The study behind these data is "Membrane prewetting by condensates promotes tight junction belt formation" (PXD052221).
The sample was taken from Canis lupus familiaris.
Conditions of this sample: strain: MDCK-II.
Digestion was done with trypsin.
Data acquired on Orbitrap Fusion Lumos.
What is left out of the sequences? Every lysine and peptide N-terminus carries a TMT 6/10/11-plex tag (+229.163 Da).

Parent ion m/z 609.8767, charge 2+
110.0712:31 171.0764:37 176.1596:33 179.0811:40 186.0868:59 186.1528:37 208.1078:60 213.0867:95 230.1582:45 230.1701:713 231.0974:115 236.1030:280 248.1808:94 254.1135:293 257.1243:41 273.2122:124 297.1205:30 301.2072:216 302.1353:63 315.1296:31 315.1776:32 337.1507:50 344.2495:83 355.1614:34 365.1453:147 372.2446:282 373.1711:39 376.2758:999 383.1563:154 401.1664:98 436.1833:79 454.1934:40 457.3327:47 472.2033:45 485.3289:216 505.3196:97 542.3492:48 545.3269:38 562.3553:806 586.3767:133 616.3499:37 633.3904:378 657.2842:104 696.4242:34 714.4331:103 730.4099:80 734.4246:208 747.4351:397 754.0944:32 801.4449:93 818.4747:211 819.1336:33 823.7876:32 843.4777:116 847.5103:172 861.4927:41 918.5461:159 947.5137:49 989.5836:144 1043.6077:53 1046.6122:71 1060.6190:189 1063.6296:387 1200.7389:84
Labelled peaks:
| m/z | ion |
|---|---|
| 376.2758 | y1+ +K |
| 505.3196 | y2+ +E |
| 734.4246 | y4+ +TQ |
| 847.5103 | y5+ +L |
| 918.5461 | y6+ +A |
| 301.2072 | b1+ +A |
| 372.2446 | b2+ +A |
| 485.3289 | b3+ +L |
| 586.3767 | b4+ +T |
| 714.4331 | b5+ +Q |
| 843.4777 | b6+ +E |
| 616.3499 | y3-NH3+ |
| 696.4242 | b5-H2O+ |
| 273.2122 | a1+ |
| 344.2495 | a2+ |
| 457.3327 | a3+ |
| 230.1701 | cleaved tag |
Candidate sequences:
#1 AALTQEK | 0.99
Mods: only the fixed ones
Chemical formula: C48[13C]8H97N11[15N]2O16
Precursor error: +0.3 ppm
Bond coverage: 6 of 6
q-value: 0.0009
Observed mass: 1217.739 Da
Order taken from the database: none